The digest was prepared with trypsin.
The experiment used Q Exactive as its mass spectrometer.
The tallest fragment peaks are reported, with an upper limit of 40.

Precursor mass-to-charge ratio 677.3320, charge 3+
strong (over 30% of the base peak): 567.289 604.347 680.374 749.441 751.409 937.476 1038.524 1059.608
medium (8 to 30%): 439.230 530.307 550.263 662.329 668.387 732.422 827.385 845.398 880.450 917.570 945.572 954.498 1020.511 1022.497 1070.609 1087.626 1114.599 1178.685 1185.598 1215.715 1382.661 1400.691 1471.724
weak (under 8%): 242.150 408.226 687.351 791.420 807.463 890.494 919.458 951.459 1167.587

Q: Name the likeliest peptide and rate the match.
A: LQWMAGGTFTGEALQYTR - 99%

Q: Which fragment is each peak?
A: {"b(2)": 242.150, "y(3)": 439.230, "y(4)-NH3": 550.263, "y(4)": 567.289, "y(5)": 680.374, "y(6)": 751.409, "b(8)-H2O": 827.385, "b(8)": 845.398, "y(7)": 880.450, "y(8)-H2O": 919.458, "y(8)": 937.476, "y(9)-H2O": 1020.511, "y(9)": 1038.524, "y(10)-H2O": 1167.587, "y(10)": 1185.598, "y(13)-H2O": 1382.661, "y(13)": 1400.691, "y(14)": 1471.724}